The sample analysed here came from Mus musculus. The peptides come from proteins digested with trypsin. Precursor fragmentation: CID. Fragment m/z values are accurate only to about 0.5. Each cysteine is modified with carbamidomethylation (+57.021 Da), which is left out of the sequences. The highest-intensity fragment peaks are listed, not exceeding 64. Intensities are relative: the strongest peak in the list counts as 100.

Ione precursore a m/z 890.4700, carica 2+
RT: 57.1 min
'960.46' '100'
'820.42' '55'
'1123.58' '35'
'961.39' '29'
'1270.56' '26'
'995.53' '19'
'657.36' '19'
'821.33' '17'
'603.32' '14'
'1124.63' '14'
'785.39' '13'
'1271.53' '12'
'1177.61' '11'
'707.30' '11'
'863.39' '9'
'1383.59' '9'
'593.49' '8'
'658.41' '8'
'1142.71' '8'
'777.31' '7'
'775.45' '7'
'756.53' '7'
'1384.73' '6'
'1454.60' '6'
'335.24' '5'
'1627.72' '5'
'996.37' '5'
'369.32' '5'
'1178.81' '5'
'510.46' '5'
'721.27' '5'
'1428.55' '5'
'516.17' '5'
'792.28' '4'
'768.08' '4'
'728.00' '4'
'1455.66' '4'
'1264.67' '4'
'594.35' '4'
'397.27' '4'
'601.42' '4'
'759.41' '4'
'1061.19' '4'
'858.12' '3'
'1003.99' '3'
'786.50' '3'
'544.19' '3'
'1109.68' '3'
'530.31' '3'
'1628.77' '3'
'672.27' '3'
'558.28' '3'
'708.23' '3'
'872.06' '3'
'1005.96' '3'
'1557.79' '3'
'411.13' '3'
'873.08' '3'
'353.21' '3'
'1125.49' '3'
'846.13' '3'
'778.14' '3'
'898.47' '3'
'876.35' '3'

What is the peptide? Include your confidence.
LIVALM(ox)YPPYSYEAK(+6) (confident, 99%)

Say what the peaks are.
353.21 y3; 516.17 y4; 603.32 y5; 863.39 y7; 960.46 y8; 1123.58 y9; 1270.56 y10; 1383.59 y11; 1454.60 y12; 728.00 y12²⁺; 397.27 b4; 510.46 b5; 657.36 b6; 820.42 b7; 1177.61 b10; 1264.67 b11; 1627.72 b14; 335.24 y3-H2O; 369.32 a4; 658.41 b6 M+1; 821.33 b7 M+1; 961.39 y8 M+1; 1124.63 y9 M+1; 1178.81 b10 M+1; 1271.53 y10 M+1; 1384.73 y11 M+1; 1455.66 y12 M+1; 1628.77 b14 M+1

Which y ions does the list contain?
y3, y4, y5, y7, y8, y9, y10, y11 and y12.